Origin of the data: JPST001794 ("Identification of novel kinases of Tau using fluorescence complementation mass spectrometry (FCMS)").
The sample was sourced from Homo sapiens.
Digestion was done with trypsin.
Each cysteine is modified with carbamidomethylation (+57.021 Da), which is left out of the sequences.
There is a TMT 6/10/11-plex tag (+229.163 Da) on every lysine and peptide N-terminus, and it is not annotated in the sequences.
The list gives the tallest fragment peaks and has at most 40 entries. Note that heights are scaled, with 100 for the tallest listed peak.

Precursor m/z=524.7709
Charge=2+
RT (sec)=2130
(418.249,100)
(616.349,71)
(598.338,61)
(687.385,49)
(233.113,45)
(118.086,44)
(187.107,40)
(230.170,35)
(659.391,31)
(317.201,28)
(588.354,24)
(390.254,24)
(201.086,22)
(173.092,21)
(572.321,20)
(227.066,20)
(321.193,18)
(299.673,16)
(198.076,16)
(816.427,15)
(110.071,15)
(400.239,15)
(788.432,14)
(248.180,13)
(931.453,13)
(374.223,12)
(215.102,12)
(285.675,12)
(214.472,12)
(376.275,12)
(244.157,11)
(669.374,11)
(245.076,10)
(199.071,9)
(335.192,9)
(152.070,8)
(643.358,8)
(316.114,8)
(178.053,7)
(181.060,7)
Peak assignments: 118.086 is y(1) +V | 233.113 is y(2) +D | 317.201 is b(1) +S | 418.249 is b(2) +T | 616.349 is b(4) +PT | 687.385 is b(5) +A | 816.427 is b(6) +E | 931.453 is b(7) +D | 215.102 is y(2)-H2O | 400.239 is b(2)-H2O | 598.338 is b(4)-H2O | 669.374 is b(5)-H2O | 390.254 is a(2) | 588.354 is a(4) | 659.391 is a(5) | 788.432 is a(6) | 173.092 is int(TA) | 201.086 is int(AE) | 227.066 is int(ED-H2O) | 245.076 is int(ED) | 316.114 is int(AED) | 230.170 is whole tag
Best match: STPTAEDV [0.99]
Modified residues: only the fixed ones; Elemental formula: C41[13C]4H74N9[15N]O18; Calculated mass: 1047.5287 Da; Error: -1.4 ppm; Bonds covered: 6 of 7; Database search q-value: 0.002; Species: Homo sapiens; Peptide ends: one end was not made by the enzyme; Order not shown by the fragments: P3-T4